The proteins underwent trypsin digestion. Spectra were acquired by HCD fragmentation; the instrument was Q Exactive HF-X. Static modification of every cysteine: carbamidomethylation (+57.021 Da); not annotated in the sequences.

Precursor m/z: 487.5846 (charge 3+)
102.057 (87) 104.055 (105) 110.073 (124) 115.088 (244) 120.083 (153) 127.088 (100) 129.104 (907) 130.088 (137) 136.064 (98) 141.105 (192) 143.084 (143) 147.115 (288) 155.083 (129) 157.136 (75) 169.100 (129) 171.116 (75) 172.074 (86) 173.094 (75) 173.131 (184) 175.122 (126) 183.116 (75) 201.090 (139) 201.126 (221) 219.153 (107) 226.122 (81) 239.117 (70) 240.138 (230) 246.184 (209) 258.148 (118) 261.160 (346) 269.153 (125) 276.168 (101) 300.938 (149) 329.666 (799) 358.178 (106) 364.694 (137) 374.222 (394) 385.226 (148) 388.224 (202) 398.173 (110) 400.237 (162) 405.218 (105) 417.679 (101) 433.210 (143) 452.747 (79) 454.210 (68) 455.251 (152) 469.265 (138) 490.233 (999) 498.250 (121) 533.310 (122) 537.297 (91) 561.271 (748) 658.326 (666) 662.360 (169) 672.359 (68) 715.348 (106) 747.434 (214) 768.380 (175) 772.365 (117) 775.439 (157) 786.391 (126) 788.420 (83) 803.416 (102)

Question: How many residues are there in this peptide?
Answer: 16 amino acid residues.

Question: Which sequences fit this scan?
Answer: EKFVANGGPAGGDGGK (0.99)

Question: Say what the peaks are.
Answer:
102.057,a1
120.083,imm F
127.088,internal-GP-CO
129.104,y1-H2O
130.088,y1-NH3
141.105,internal-PA-CO
147.115,y1
155.083,internal-GP
169.100,internal-PA
171.116,internal-VA
172.074,internal-NG
226.122,internal-GPA
240.138,b2-H2O
258.148,b2
261.160,y3
329.666,y8(2+)
358.178,y9(2+)
364.694,b7-H2O(2+)
398.173,internal-PAGGD
405.218,b3
433.210,y5
490.233,y6
561.271,y7
658.326,y8
715.348,y9
772.365,y10
786.391,b8-NH3
803.416,b8

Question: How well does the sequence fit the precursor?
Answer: That is an error of +18.1 ppm, since the calculated m/z is 487.5758.

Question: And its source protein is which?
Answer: GTPase Obg (obgE, A0A2X0QI09, Brochothrix thermosphacta), residues 26 to 41; number of other genes with the same peptide: 1.

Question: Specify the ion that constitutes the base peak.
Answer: The ion y6 gives the peak at m/z 490.233; it corresponds to the last 6 residues (GGDGGK), charge 1+.